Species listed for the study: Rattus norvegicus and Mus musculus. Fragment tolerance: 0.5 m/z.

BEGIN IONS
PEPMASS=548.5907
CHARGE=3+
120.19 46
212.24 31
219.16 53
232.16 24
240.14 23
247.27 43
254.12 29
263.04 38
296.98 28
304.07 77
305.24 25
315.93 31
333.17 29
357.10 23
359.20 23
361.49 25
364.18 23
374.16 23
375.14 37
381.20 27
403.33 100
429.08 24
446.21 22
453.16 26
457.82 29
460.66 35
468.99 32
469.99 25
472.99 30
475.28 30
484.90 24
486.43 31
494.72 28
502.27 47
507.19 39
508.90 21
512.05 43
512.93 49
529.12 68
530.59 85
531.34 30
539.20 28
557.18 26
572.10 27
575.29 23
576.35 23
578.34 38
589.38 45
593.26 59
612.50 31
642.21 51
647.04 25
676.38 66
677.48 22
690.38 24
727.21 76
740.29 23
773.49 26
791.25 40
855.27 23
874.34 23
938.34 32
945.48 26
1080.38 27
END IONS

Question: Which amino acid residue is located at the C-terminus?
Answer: Arginine (R)

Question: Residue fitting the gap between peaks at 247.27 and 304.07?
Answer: Difference 56.80, in line with glycine (G) (residue mass 57.02).

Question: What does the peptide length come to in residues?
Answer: Peptide length = 15 residues.

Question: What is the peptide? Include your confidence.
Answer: {"M[Oxidation]VGVPAAFDM[Oxidation]M[Oxidation]LTGR": "almost certain, 99%"}

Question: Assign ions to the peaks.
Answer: [(403.33, "b4"), (304.07, "b3"), (593.26, "y5"), (219.16, "a2"), (642.21, "b7"), (120.19, "imm. F"), (247.27, "b2"), (333.17, "y3"), (453.16, "b9 2+"), (690.38, "y13-H2O 2+"), (232.16, "y2"), (855.27, "y7"), (740.29, "y6"), (575.29, "y5-H2O"), (446.21, "y4")]